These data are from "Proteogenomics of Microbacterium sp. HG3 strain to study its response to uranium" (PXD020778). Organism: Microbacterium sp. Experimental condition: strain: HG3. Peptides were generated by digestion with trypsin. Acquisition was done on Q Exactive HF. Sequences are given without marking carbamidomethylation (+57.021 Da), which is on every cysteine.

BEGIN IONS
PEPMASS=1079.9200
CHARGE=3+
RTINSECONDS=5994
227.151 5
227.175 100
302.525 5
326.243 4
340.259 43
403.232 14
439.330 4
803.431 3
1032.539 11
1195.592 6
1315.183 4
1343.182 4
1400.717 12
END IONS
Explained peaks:
| m/z | ion |
|---|---|
| 403.232 | y(3) +VER |
| 803.431 | y(7) |
| 1032.539 | y(10) +GTA |
| 1195.592 | y(11) +Y |
| 1343.182 | y(25)++ |
| 227.175 | b(2) +IL |
| 340.259 | b(3) +L |
| 439.330 | b(4) +V |
| 326.243 | internal-LLV |
Proposed sequence: ILLVNGPNLNLLGTREPEVYGTATLADVER
ID confidence: 0.45
Runners-up: ILLVNGPNLNLLGSREPEIYGTATLADVER (confidence 0.45)